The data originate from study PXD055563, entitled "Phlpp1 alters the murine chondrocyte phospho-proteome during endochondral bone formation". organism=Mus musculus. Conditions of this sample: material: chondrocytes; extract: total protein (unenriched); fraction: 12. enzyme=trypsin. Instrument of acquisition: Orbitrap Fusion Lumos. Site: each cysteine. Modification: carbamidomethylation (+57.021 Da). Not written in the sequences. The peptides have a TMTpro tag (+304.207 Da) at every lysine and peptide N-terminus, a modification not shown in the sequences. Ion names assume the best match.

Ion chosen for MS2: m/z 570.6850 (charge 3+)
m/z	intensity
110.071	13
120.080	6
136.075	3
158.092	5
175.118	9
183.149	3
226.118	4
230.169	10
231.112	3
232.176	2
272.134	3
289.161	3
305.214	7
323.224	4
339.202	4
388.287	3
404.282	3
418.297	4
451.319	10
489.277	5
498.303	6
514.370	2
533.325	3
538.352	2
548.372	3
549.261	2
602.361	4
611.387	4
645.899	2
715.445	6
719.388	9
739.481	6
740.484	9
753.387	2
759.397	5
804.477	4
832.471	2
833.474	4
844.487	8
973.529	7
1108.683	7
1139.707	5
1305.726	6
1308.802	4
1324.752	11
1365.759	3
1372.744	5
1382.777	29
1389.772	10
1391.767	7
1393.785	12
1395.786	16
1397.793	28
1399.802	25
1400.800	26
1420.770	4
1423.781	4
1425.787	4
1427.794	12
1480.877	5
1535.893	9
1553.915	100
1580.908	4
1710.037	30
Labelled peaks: y1 = 175.118, y3 = 289.161, y5 = 489.277, y6 = 602.361, y7 = 715.445, y8 = 844.487, y9 = 973.529, b3 2+ = 498.303, b4 = 1108.683, b5 2+ = 611.387, b6 = 1308.802, y1-NH3 = 158.092, y3-NH3 = 272.134, b6-H2O 2+ = 645.899, parent = 1710.037, tag ion = 305.214
Candidate: KEELLSLGGR
P(correct): 0.90
Chemical formula: C63[13C]14H134N16[15N]4O22 | Precursor error: -0.1 ppm | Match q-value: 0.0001